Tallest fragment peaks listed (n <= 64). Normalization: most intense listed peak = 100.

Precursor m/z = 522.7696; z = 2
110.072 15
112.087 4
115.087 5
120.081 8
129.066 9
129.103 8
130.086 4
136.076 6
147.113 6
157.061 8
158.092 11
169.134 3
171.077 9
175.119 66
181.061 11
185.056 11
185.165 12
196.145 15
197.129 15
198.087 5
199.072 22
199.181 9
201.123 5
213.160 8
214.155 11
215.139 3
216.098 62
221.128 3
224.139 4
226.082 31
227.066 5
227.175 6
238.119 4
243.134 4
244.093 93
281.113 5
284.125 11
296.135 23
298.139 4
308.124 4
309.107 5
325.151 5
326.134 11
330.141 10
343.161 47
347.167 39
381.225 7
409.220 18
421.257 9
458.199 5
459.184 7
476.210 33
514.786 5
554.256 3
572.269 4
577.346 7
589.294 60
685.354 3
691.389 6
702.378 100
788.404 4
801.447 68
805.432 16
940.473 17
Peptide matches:
1) NEVLLEGDR (99%)
PTMs: none; Mass error: -0.1 ppm; Matched intensity: 68%; Residues the ladder does not order: N1-E2, G7-D8
Interpreted peaks: 112.09 = imm. R-NH3, 158.09 = y1-NH3, 175.12 = y1, 185.17 = internal VL-CO, 199.18 = internal LL-CO, 213.16 = internal VL, 215.14 = internal LE-CO, 216.10 = a2, 226.08 = b2-H2O, 227.07 = b2-NH3, 227.18 = internal LL, 243.13 = internal LE, 244.09 = b2, 325.15 = b3-H2O, 326.13 = b3-NH3, 330.14 = y3-NH3, 343.16 = b3, 347.17 = y3, 458.20 = y4-H2O, 459.18 = y4-NH3, 476.21 = y4, 572.27 = y5-NH3, 589.29 = y5, 685.35 = y6-NH3, 702.38 = y6, 801.45 = y7

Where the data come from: Species listed for the study: Spodoptera frugiperda and Trichoplusia ni. The sample: strain: Sf21; material: cells; extract: tryptic peptides, high pH reversed-phase prefractionated; method: MaxQuant Andromeda peak list, HCD FTMS. The proteins underwent trypsin digestion. Note that fragments of known charge are reported as if singly charged.